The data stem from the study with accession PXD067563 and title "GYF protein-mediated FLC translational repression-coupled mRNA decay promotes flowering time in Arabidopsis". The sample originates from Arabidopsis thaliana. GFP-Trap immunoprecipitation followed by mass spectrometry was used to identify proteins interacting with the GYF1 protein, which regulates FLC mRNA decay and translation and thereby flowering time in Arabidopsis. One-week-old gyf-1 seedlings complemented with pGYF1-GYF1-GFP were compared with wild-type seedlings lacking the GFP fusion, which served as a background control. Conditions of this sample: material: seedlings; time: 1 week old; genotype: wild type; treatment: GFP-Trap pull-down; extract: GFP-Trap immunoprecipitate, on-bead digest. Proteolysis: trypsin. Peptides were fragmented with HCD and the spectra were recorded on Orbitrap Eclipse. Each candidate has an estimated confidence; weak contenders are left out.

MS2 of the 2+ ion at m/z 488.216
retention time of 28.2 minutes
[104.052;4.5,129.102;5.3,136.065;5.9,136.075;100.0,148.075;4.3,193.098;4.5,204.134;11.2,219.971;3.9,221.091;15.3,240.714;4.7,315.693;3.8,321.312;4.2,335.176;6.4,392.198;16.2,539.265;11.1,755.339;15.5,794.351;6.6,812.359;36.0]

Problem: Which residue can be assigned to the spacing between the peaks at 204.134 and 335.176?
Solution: The step is 131.042; methionine (M) has residue mass 131.040 and matches it.

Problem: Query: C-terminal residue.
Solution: Lysine, K.

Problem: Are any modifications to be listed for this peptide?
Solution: No modifications to list.

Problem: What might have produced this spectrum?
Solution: YGSEFGMGK
Estimated probability: 99%

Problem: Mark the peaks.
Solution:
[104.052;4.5 immonium M,129.102;5.3 y1-H2O,136.065;5.9 n/a,136.075;100.0 immonium Y,148.075;4.3 n/a,193.098;4.5 a2,204.134;11.2 y2,219.971;3.9 n/a,221.091;15.3 b2,240.714;4.7 n/a,315.693;3.8 n/a,321.312;4.2 n/a,335.176;6.4 y3,392.198;16.2 y4,539.265;11.1 y5,755.339;15.5 y7,794.351;6.6 y8-H2O,812.359;36.0 y8]